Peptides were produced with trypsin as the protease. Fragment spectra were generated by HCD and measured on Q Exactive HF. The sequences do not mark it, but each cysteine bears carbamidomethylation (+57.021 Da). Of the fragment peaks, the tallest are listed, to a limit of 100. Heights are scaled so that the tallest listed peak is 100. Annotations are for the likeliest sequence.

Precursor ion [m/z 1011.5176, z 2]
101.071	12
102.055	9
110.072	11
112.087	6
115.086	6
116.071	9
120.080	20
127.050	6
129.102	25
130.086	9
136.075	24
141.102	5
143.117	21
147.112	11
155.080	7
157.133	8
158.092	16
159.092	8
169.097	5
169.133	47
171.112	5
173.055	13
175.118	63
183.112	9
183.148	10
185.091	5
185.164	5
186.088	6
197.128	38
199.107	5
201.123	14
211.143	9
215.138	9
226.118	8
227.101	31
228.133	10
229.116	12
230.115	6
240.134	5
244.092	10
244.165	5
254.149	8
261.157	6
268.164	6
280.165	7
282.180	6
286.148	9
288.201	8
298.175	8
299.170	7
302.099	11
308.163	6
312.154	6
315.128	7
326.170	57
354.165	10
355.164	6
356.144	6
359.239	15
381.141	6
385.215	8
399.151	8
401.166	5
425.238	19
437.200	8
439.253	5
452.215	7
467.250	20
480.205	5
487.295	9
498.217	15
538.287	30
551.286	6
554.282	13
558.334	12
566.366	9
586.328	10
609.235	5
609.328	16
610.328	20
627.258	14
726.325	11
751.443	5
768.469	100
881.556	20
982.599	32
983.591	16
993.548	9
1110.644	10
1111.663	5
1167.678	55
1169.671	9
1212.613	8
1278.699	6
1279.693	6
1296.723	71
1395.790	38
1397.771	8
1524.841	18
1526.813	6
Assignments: 101.071 = imm Q; 102.055 = imm E; 112.087 = imm R-NH3; 158.092 = y1-NH3; 169.133 = int PV-CO; 173.055 = b2; 175.118 = y1; 183.148 = int LP-CO; 186.088 = int GQ; 197.128 = int PV; 199.107 = int EP-CO; 201.123 = int VE-CO; 211.143 = int LP; 215.138 = int TL; 227.101 = int EP; 229.116 = int VE; 230.115 = int QT; 282.180 = int PLA; 288.201 = y2; 302.099 = b3; 315.128 = int EGQ; 326.170 = int EPV; 359.239 = y3; 381.141 = b4-H2O; 399.151 = b4; 425.238 = int PVEV; 480.205 = b5-H2O; 487.295 = y4; 498.217 = b5; 554.282 = int PVEVE; 558.334 = y5; 627.258 = b6; 726.325 = b7; 751.443 = y7-NH3; 768.469 = y7; 881.556 = y8; 982.599 = y9; 1167.678 = y11; 1279.693 = y12-NH3; 1296.723 = y12; 1395.790 = y13; 1524.841 = y14
Peptide: GDEPVEVEGQTLPLAQALR
Confidence: 90%
Molecular formula: C87H144N24O31 | Cleavages seen: 15 of 18 | Stretches of unproven order: G1-D2, G9-Q10, P13-L14